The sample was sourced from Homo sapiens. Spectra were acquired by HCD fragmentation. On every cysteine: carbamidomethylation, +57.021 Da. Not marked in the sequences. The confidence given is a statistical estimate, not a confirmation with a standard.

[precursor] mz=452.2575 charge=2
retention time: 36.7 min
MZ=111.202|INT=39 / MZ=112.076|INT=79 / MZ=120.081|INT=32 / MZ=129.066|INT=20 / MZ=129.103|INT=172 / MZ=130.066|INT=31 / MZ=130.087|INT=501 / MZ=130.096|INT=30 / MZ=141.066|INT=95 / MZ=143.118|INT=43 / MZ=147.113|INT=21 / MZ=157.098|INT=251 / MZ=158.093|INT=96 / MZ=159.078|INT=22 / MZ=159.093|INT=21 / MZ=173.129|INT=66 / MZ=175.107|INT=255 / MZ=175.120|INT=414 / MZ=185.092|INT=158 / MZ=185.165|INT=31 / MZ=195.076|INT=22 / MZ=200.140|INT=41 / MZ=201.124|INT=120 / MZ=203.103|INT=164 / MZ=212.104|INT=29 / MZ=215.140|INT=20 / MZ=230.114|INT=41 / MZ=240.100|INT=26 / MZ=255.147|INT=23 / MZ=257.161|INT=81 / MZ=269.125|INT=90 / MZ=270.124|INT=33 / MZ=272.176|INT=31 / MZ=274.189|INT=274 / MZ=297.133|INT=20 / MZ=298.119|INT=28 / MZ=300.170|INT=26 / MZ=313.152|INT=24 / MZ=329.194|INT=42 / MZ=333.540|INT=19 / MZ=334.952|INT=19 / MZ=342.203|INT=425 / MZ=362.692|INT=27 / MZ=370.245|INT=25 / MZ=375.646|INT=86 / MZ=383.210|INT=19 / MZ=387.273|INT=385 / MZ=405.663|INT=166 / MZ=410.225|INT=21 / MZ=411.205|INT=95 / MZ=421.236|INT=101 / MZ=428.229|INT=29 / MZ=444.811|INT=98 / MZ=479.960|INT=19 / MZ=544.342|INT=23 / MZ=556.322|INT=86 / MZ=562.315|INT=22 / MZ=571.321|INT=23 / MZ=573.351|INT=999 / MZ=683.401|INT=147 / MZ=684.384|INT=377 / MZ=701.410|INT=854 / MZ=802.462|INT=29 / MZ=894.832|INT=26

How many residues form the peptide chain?
7 residues long.

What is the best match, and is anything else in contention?
TTQWLVR
Confidence in the match: very high

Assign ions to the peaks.
158.093  y(1)-NH3
159.093  imm. W
175.107  a(2)
175.120  y(1)
185.092  b(2)-H2O
203.103  b(2)
212.104  int TQ-H2O
230.114  int TQ
257.161  y(2)-NH3
272.176  int WL-CO
274.189  y(2)
300.170  int WL
313.152  b(3)-H2O
370.245  y(3)-NH3
387.273  y(3)
428.229  int QWL
556.322  y(4)-NH3
573.351  y(4)
684.384  y(5)-NH3
701.410  y(5)
802.462  y(6)

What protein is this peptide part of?
Chromodomain-helicase-DNA-binding protein 3 (CHD3, Q12873), residues 1436 to 1442 (shared; other genes: 1).

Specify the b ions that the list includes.
b2.

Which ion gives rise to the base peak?
The signal at m/z 573.351 corresponds to y(4), namely the last 4 residues (WLVR), charge 1+.

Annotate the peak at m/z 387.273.
The ion y(3) accounts for m/z 387.273: the last 3 residues (LVR), charge 1+.